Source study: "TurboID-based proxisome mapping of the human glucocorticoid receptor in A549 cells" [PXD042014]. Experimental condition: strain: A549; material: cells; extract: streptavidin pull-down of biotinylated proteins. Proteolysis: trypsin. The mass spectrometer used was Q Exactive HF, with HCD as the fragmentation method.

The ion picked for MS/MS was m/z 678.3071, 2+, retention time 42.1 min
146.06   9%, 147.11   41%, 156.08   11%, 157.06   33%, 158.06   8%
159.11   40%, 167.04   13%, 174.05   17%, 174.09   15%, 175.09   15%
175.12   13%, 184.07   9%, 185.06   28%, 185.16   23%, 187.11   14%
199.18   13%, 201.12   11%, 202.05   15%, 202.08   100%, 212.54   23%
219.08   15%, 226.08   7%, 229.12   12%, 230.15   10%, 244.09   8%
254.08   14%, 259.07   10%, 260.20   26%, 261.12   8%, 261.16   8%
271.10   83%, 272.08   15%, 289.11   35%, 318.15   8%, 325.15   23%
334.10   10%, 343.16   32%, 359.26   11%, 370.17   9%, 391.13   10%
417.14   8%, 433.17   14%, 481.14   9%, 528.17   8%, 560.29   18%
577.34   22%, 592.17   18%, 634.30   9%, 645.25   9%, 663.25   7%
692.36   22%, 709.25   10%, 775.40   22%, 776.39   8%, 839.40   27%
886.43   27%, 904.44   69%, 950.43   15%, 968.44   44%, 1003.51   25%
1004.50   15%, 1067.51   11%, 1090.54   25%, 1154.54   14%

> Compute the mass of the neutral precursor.
Evaluating 2 × (m/z − 1.00728) gives 1354.600 Da.

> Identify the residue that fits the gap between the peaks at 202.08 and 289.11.
That is a gap of 87.03, so it matches serine (S) (residue mass 87.03).

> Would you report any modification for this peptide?
Yes, namely oxidation on M6 and dioxidation on W8.

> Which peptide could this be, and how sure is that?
{"SNSVEM[Oxidation]DW[Dioxidation]VLK": "90%"}

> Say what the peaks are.
y1 (147.11), int(SV-28) (159.11), a2 (174.09), b2-18 (184.07), b2-17 (185.06), int(SV) (187.11), int(VE-28) (201.12), b2 (202.08), int(VE) (229.12), y2 (260.20), a3 (261.12), b3-18 (271.10), b3 (289.11), int(W[Dioxidation]V) (318.15), int(DW[Dioxidation]) (334.10), y3 (359.26), b4-18 (370.17), int(DW[Dioxidation]V) (433.17), int(M[Oxidation]DW[Dioxidation]) (481.14), y4 (577.34), y5 (692.36), y6-64 (775.40), y6 (839.40), y7-64 (904.44), y7-18 (950.43), y7 (968.44), y8-64 (1003.51), y8 (1067.51), y9-64 (1090.54), y9 (1154.54)

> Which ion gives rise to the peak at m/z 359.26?
m/z 359.26 is y3: the last 3 residues (VLK), charge 1+.

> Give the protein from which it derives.
Heterogeneous nuclear ribonucleoprotein H2 (HNRNPH2, P55795), residues 88 to 98.